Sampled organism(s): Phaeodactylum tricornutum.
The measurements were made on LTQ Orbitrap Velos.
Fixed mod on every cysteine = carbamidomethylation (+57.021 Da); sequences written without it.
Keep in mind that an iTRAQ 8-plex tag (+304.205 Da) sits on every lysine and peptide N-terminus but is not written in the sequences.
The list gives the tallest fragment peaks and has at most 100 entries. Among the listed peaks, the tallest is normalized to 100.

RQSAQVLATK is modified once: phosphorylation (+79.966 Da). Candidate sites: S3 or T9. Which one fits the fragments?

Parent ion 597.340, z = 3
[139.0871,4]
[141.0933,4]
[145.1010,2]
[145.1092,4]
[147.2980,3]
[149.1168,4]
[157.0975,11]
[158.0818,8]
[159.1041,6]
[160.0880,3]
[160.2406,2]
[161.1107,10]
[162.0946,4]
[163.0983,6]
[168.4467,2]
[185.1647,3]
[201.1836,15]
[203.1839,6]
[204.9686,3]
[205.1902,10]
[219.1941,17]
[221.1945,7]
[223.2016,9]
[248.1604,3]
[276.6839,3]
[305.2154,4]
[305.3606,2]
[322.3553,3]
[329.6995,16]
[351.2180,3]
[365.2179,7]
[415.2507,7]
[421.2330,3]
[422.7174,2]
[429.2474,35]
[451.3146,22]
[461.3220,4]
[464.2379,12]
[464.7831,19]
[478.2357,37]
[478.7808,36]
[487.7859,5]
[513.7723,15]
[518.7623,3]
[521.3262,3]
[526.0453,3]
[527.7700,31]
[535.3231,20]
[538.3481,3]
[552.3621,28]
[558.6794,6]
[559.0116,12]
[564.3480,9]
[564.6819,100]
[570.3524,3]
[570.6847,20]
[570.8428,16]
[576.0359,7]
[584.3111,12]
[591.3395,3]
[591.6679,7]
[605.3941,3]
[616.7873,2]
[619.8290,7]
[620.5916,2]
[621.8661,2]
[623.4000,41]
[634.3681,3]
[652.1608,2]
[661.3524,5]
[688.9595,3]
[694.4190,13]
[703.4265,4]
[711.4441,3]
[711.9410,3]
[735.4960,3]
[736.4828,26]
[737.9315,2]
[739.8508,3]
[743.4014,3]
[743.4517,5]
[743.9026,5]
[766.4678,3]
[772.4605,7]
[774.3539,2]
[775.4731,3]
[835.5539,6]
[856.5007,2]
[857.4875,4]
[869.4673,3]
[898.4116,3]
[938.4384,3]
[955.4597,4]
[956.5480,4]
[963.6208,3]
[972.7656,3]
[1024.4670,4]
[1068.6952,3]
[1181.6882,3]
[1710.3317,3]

The peptide is RQS[+79.9663]AQVLATK; the site is S3. Compatible with b5++ at 478.2357, b6++ at 527.7700 and y3 at 623.4000: S3. Not compatible: T9.

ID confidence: almost certain
Fragment annotation: 276.6839 = y2++ | 305.2154 = cleaved tag | 329.6995 = b3-H3PO4++ | 365.2179 = b4-H3PO4++ | 429.2474 = b5-H3PO4++ | 451.3146 = y1 | 478.2357 = b5++ | 478.7808 = b6-H3PO4++ | 518.7623 = b6-H2O++ | 527.7700 = b6++ | 552.3621 = y2 | 564.6819 = precursor-H3PO4+++ | 570.8428 = b8-H3PO4++ | 584.3111 = b7++ | 591.3395 = precursor-H2O+++ | 591.6679 = precursor-NH3+++ | 605.3941 = y3-H2O | 619.8290 = b8++ | 623.4000 = y3 | 661.3524 = b9-H2O++ | 736.4828 = y4 | 835.5539 = y5 | 857.4875 = b5-H3PO4 | 938.4384 = b5-NH3 | 955.4597 = b5 | 956.5480 = b6-H3PO4 | 963.6208 = y6